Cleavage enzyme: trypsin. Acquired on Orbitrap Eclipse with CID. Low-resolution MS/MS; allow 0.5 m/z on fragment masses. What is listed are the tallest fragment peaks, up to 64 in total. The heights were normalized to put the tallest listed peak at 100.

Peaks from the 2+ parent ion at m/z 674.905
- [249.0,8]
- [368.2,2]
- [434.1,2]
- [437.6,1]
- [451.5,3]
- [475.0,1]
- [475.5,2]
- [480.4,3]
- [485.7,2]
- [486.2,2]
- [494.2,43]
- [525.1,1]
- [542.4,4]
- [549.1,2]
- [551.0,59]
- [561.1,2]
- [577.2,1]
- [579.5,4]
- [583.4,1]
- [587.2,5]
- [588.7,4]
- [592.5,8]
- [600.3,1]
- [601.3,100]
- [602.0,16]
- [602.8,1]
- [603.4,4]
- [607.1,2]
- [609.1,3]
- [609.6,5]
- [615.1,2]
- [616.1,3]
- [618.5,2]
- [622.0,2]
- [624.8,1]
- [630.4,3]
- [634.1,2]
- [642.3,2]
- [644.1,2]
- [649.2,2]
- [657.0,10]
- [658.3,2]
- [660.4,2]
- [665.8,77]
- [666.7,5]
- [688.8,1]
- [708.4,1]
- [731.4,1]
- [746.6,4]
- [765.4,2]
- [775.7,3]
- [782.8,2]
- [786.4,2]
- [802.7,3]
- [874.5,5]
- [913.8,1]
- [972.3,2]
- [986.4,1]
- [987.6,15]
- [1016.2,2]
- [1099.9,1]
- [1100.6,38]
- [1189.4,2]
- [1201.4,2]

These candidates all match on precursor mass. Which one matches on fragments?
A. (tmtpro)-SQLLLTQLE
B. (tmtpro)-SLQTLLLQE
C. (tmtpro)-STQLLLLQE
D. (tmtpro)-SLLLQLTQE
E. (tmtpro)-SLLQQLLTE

(E)

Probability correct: 99%
Fragment assignments: 249.0 (y2) | 603.4 (y5) | 746.6 (b4) | 874.5 (b5) | 987.6 (b6) | 1100.6 (b7) | 665.8 (precursor-H2O^2)